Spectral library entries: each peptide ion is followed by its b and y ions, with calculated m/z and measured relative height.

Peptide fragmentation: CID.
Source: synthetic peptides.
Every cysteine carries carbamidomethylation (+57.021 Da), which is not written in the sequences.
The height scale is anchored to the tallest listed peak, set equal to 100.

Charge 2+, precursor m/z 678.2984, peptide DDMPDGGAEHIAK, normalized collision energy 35
```text
1. 218.1499/2 (y2)
2. 231.0612/2 (b2)
3. 331.2340/3 (y3)
4. 362.1017/6 (b3)
5. 363.2007/1 (y7^2)
6. 391.7114/2 (y8^2)
7. 449.2249/2 (y9^2)
8. 459.1544/1 (b4)
9. 468.2929/7 (y4)
10. 497.7513/100 (y10^2)
11. 513.1851/1 (b10^2)
12. 563.2715/97 (y11^2)
13. 569.7271/1 (b11^2)
14. 574.1813/2 (b5)
15. 597.3355/5 (y5)
16. 605.2457/1 (b12^2)
17. 620.7850/14 (y12^2)
18. 631.2028/1 (b6)
19. 668.3726/4 (y6)
20. 688.2243/1 (b7)
21. 725.3940/5 (y7)
22. 759.2614/2 (b8)
23. 782.4155/27 (y8)
24. 888.3040/2 (b9)
25. 897.4424/12 (y9)
26. 994.4952/85 (y10)
27. 1025.3629/4 (b10)
28. 1125.5358/1 (y11)
29. 1138.4470/9 (b11)
30. 1209.4841/8 (b12)
```

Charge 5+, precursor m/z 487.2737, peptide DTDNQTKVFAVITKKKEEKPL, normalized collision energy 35
```text
1. 179.1284/1 (y3^2)
2. 217.0819/28 (b2)
3. 229.1547/10 (y2)
4. 291.1798/1 (y7^3)
5. 308.1711/2 (y5^2)
6. 332.1089/3 (b3)
7. 357.2496/3 (y3)
8. 367.5606/5 (y9^3)
9. 372.2185/6 (y6^2)
10. 402.1801/3 (b7^2)
11. 405.2553/16 (y10^3)
12. 436.2660/11 (y7^2)
13. 438.2781/10 (y11^3)
14. 461.9572/23 (y12^3)
15. 486.2922/1 (y4)
16. 500.3135/7 (y8^2)
17. 525.2485/4 (b9^2)
18. 544.0028/34 (y14^3)
19. 550.8373/100 (y9^2)
20. 560.7671/7 (b10^2)
21. 563.9772/10 (b15^3)
22. 574.2103/8 (b5)
23. 586.7011/37 (y15^3)
24. 607.3793/42 (y10^2)
25. 610.3013/6 (b11^2)
26. 615.3348/12 (y5)
27. 620.3837/16 (y16^3)
28. 649.6897/3 (b17^3)
29. 656.9136/30 (y11^2)
30. 666.8433/4 (b12^2)
31. 675.2580/2 (b6)
32. 692.4321/25 (y12^2)
33. 692.7039/25 (b18^3)
34. 701.0842/6 (y18^3)
35. 717.3672/1 (b13^2)
36. 735.4022/1 (b19^3)
37. 739.4265/3 (y19^3)
38. 743.4298/3 (y6)
39. 765.9663/7 (y13^2)
40. 773.1091/1 (y20^3)
41. 781.4147/1 (b14^2)
42. 803.3530/1 (b7)
43. 815.5005/2 (y14^2)
44. 845.4622/1 (b15^2)
45. 871.5247/1 (y7)
46. 879.5480/1 (y15^2)
47. 902.4214/1 (b8)
48. 994.1011/1 (y17^2)
49. 999.6197/1 (y8)
50. 1049.4899/1 (b9)
51. 1100.6674/1 (y9)
52. 1102.5997/2 (b19^2)
53. 1120.5270/1 (b10)
```

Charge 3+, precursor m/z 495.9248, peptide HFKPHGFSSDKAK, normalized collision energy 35
```text
1. 147.1128/3 (y1)
2. 207.1184/1 (b3^2)
3. 218.1499/12 (y2)
4. 231.1396/1 (y4^2)
5. 255.6448/1 (b4^2)
6. 285.1346/46 (b2)
7. 318.1716/1 (y6^2)
8. 324.1743/74 (b5^2)
9. 346.2449/27 (y3)
10. 352.6850/17 (b6^2)
11. 413.2296/8 (b3)
12. 420.2165/11 (y8^2)
13. 426.2192/38 (b7^2)
14. 461.2718/2 (y4)
15. 469.7352/7 (b8^2)
16. 488.7460/3 (y9^2)
17. 510.2823/17 (b4)
18. 513.2512/4 (b9^2)
19. 537.2723/14 (y10^2)
20. 548.3038/6 (y5)
21. 570.7647/65 (b10^2)
22. 601.3198/35 (y11^2)
23. 634.8122/41 (b11^2)
24. 635.3359/68 (y6)
25. 647.3412/13 (b5)
26. 670.3307/100 (b12^2)
27. 674.8541/48 (y12^2)
28. 704.3627/1 (b6)
29. 782.4043/11 (y7)
30. 839.4258/32 (y8)
31. 851.4311/2 (b7)
32. 938.4631/1 (b8)
33. 976.4847/3 (y9)
34. 1025.4951/1 (b9)
35. 1073.5375/8 (y10)
36. 1140.5221/3 (b10)
37. 1268.6171/1 (b11)
```

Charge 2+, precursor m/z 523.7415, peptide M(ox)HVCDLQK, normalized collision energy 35
```text
1. 147.1128/1 (y1)
2. 252.1448/1 (y4^2)
3. 275.1714/5 (y2)
4. 285.1016/41 (b2)
5. 330.1174/1 (b5^2)
6. 332.1602/1 (y5^2)
7. 381.6944/1 (y6^2)
8. 384.1700/33 (b3)
9. 386.6595/3 (b6^2)
10. 388.2554/41 (y3)
11. 450.2238/16 (y7^2)
12. 450.6888/16 (b7^2)
13. 503.2824/9 (y4)
14. 544.2006/5 (b4)
15. 659.2276/52 (b5)
16. 663.3130/72 (y5)
17. 762.3815/100 (y6)
18. 772.3116/18 (b6)
19. 899.4404/8 (y7)
20. 900.3702/35 (b7)
```

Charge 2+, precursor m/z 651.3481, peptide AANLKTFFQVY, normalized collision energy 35
```text
1. 182.0812/1 (y1)
2. 257.1244/3 (b3)
3. 281.1496/12 (y2)
4. 300.1792/1 (b6^2)
5. 370.2085/10 (b4)
6. 409.2082/4 (y3)
7. 447.2476/1 (b8^2)
8. 466.7475/1 (y7^2)
9. 498.3035/14 (b5)
10. 511.2769/49 (b9^2)
11. 556.2766/9 (y4)
12. 560.8111/100 (b10^2)
13. 580.3110/5 (y9^2)
14. 599.3511/5 (b6)
15. 615.8295/1 (y10^2)
16. 703.3450/4 (y5)
17. 746.4196/14 (b7)
18. 804.3926/6 (y6)
19. 893.4880/19 (b8)
20. 932.4876/8 (y7)
21. 1021.5466/51 (b9)
22. 1045.5717/2 (y8)
23. 1120.6150/12 (b10)
24. 1159.6146/1 (y9)
```

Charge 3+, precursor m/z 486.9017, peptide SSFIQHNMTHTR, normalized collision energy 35
```text
1. 175.0713/8 (b2)
2. 175.1190/8 (y1)
3. 207.1164/1 (y3^2)
4. 257.6403/1 (y4^2)
5. 276.1666/2 (y2)
6. 322.1397/7 (b3)
7. 323.1605/2 (y5^2)
8. 350.6743/1 (b6^2)
9. 380.1819/3 (y6^2)
10. 413.2256/9 (y3)
11. 435.2238/11 (b4)
12. 448.7114/14 (y7^2)
13. 473.2160/2 (b8^2)
14. 512.7407/16 (y8^2)
15. 514.2732/9 (y4)
16. 523.7398/2 (b9^2)
17. 563.2824/1 (b5)
18. 569.2827/55 (y9^2)
19. 592.2693/2 (b10^2)
20. 642.7932/100 (b11^2)
21. 642.8170/100 (y10^2)
22. 645.3137/2 (y5)
23. 686.3329/11 (y11^2)
24. 700.3413/1 (b6)
25. 759.3566/2 (y6)
26. 814.3842/1 (b7)
27. 896.4155/2 (y7)
28. 945.4247/1 (b8)
29. 1024.4741/1 (y8)
30. 1046.4724/1 (b9)
```

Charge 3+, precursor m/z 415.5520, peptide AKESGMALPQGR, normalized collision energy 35
```text
1. 165.0946/1 (b3^2)
2. 175.1190/1 (y1)
3. 200.1394/4 (b2)
4. 208.6106/1 (b4^2)
5. 229.1295/38 (y4^2)
6. 232.1404/1 (y2)
7. 237.1214/1 (b5^2)
8. 285.6715/6 (y5^2)
9. 302.6416/1 (b6^2)
10. 321.1901/2 (y6^2)
11. 329.1819/1 (b3)
12. 338.1602/3 (b7^2)
13. 360.1990/3 (y3)
14. 386.7104/4 (y7^2)
15. 394.7022/86 (b8^2)
16. 416.2140/1 (b4)
17. 443.2286/1 (b9^2)
18. 457.2518/100 (y4)
19. 473.2354/1 (b5)
20. 507.2579/2 (b10^2)
21. 523.2584/1 (y10^2)
22. 570.3358/3 (y5)
23. 587.3058/1 (y11^2)
24. 604.2759/2 (b6)
25. 641.3729/1 (y6)
26. 675.3130/9 (b7)
27. 772.4134/1 (y7)
28. 788.3971/11 (b8)
29. 829.4349/1 (y8)
30. 885.4499/1 (b9)
```

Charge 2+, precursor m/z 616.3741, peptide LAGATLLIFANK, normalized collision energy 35
```text
1. 185.1284/8 (b2)
2. 242.1499/10 (b3)
3. 261.1557/13 (y2)
4. 313.1870/16 (b4)
5. 332.1928/23 (y3)
6. 353.2183/1 (y6^2)
7. 409.7604/1 (y7^2)
8. 414.2347/14 (b5)
9. 460.2842/2 (y8^2)
10. 479.2613/100 (y4)
11. 495.8028/2 (y9^2)
12. 524.3135/4 (y10^2)
13. 527.3188/34 (b6)
14. 559.8320/8 (y11^2)
15. 592.3453/68 (y5)
16. 640.4028/38 (b7)
17. 705.4294/78 (y6)
18. 753.4869/58 (b8)
19. 818.5134/51 (y7)
20. 900.5553/19 (b9)
21. 919.5612/75 (y8)
22. 971.5924/15 (b10)
23. 990.5983/8 (y9)
24. 1047.6198/75 (y10)
25. 1085.6354/7 (b11)
26. 1118.6569/8 (y11)
```

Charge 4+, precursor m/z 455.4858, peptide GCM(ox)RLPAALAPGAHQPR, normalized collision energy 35
```text
1. 175.1190/2 (y1)
2. 179.7679/1 (y4^3)
3. 203.4470/1 (y5^3)
4. 218.0594/6 (b2)
5. 254.8050/3 (y7^3)
6. 261.1016/5 (b4^2)
7. 269.1483/3 (y4^2)
8. 272.1717/11 (y2)
9. 278.4841/1 (y8^3)
10. 304.6668/5 (y5^2)
11. 316.1788/2 (y9^3)
12. 317.6436/36 (b5^2)
13. 333.1775/3 (y6^2)
14. 339.8578/4 (y10^3)
15. 363.5368/2 (y11^3)
16. 365.0948/2 (b3)
17. 366.1700/18 (b6^2)
18. 381.7039/66 (y7^2)
19. 395.8878/58 (y12^3)
20. 400.2303/5 (y3)
21. 401.6886/30 (b7^2)
22. 417.2225/38 (y8^2)
23. 433.5825/12 (y13^3)
24. 437.2071/41 (b8^2)
25. 473.7645/26 (y9^2)
26. 473.9043/26 (b14^3)
27. 485.6161/9 (y14^3)
28. 493.7491/14 (b9^2)
29. 509.2831/51 (y10^2)
30. 516.5905/1 (b15^3)
31. 521.1959/7 (b4)
32. 529.2677/13 (b10^2)
33. 534.6279/92 (y15^3)
34. 537.2892/5 (y4)
35. 544.8016/33 (y11^2)
36. 548.9414/2 (b16^3)
37. 577.7941/7 (b11^2)
38. 587.9715/3 (y16^3)
39. 593.3280/100 (y12^2)
40. 606.3048/3 (b12^2)
41. 608.3263/2 (y5)
42. 634.2800/21 (b5)
43. 641.8234/2 (b13^2)
44. 649.8701/2 (y13^2)
45. 665.3478/4 (y6)
46. 710.3528/1 (b14^2)
47. 727.9206/1 (y14^2)
48. 731.3327/1 (b6)
49. 762.4006/14 (y7)
50. 774.3821/1 (b15^2)
51. 801.4383/1 (y15^2)
52. 802.3698/2 (b7)
53. 833.4377/2 (y8)
54. 873.4070/2 (b8)
55. 881.4536/1 (y16^2)
56. 946.5217/1 (y9)
57. 986.4910/1 (b9)
58. 1017.5588/1 (y10)
59. 1057.5281/1 (b10)
```

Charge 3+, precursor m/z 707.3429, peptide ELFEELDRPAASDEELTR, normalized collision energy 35
```text
1. 243.1339/5 (b2)
2. 276.1666/6 (y2)
3. 324.1716/1 (y5^2)
4. 381.6851/1 (y6^2)
5. 389.2507/8 (y3)
6. 390.2024/6 (b3)
7. 425.2010/4 (y7^2)
8. 460.7196/7 (y8^2)
9. 496.2382/1 (y9^2)
10. 516.7535/8 (b8^2)
11. 518.2933/12 (y4)
12. 519.2449/10 (b4)
13. 544.7646/77 (y10^2)
14. 565.2798/2 (b9^2)
15. 600.7984/6 (b10^2)
16. 622.8151/46 (y11^2)
17. 636.3170/16 (b11^2)
18. 647.3359/17 (y5)
19. 648.2875/12 (b5)
20. 679.8329/6 (b12^2)
21. 680.3286/98 (y12^2)
22. 736.8706/100 (y13^2)
23. 737.3464/100 (b13^2)
24. 761.3716/7 (b6)
25. 762.3629/22 (y6)
26. 801.3919/89 (y14^2)
27. 801.8677/89 (b14^2)
28. 849.3948/46 (y7)
29. 865.9132/73 (y15^2)
30. 866.3890/73 (b15^2)
31. 876.3986/5 (b7)
32. 920.4319/21 (y8)
33. 922.9311/4 (b16^2)
34. 939.4474/91 (y16^2)
35. 973.4549/2 (b17^2)
36. 991.4691/6 (y9)
37. 1032.4996/14 (b8)
38. 1088.5219/23 (y10)
39. 1200.5895/1 (b10)
40. 1244.6229/1 (y11)
41. 1271.6266/1 (b11)
42. 1359.6499/1 (y12)
43. 1602.7281/1 (b14)
```

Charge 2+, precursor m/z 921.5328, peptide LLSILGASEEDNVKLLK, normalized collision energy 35
```text
1. 260.1969/1 (y2)
2. 314.2074/5 (b3)
3. 373.2809/8 (y3)
4. 427.2915/8 (b4)
5. 501.3759/9 (y4)
6. 540.3755/4 (b5)
7. 544.3033/1 (y9^2)
8. 587.8193/2 (y10^2)
9. 597.3970/1 (b6)
10. 600.4443/3 (y5)
11. 623.3379/3 (y11^2)
12. 651.8486/6 (y12^2)
13. 668.4341/3 (b7)
14. 714.4872/16 (y6)
15. 735.3959/3 (b14^2)
16. 755.4662/2 (b8)
17. 764.9327/12 (y14^2)
18. 791.9380/3 (b15^2)
19. 808.4487/36 (y15^2)
20. 829.5142/10 (y7)
21. 848.4800/3 (b16^2)
22. 864.9907/5 (y16^2)
23. 884.5088/2 (b9)
24. 958.5568/18 (y8)
25. 1013.5513/2 (b10)
26. 1087.5994/19 (y9)
27. 1128.5782/7 (b11)
28. 1174.6313/60 (y10)
29. 1242.6212/2 (b12)
30. 1245.6685/24 (y11)
31. 1302.6899/100 (y12)
32. 1341.6897/10 (b13)
33. 1415.7740/30 (y13)
34. 1469.7845/5 (b14)
35. 1528.8582/2 (y14)
36. 1582.8687/8 (b15)
37. 1615.8901/3 (y15)
38. 1695.9528/8 (b16)
```

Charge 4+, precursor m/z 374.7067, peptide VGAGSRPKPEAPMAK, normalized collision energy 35
```text
1. 147.1128/5 (y1)
2. 157.0972/13 (b2)
3. 175.0988/2 (y3^2)
4. 218.1499/1 (y2)
5. 223.6252/4 (y4^2)
6. 228.1343/5 (b3)
7. 251.8170/3 (b8^3)
8. 259.1438/1 (y5^2)
9. 264.6481/2 (b6^2)
10. 284.1680/1 (b9^3)
11. 285.1557/1 (b4)
12. 291.1617/1 (y8^3)
13. 323.5126/1 (y9^3)
14. 323.6651/1 (y6^2)
15. 327.1822/5 (b10^3)
16. 349.1904/2 (y3)
17. 350.8612/6 (b11^3)
18. 375.5464/1 (y10^3)
19. 383.2121/8 (b12^3)
20. 404.5570/1 (y11^3)
21. 425.7483/1 (b9^2)
22. 426.8923/7 (b13^3)
23. 446.2432/10 (y4)
24. 447.2432/100 (y13^3)
25. 450.5713/5 (b14^3)
26. 484.7653/4 (y9^2)
27. 490.2696/5 (b10^2)
28. 517.2803/5 (y5)
29. 528.2889/1 (b6)
30. 562.8159/1 (y10^2)
31. 574.3146/1 (b12^2)
32. 606.3319/2 (y11^2)
33. 634.8427/18 (y12^2)
34. 639.8348/6 (b13^2)
35. 646.3229/2 (y6)
36. 670.3612/1 (y13^2)
37. 675.3533/1 (b14^2)
38. 743.3756/2 (y7)
39. 850.4894/1 (b9)
40. 968.5234/1 (y9)
```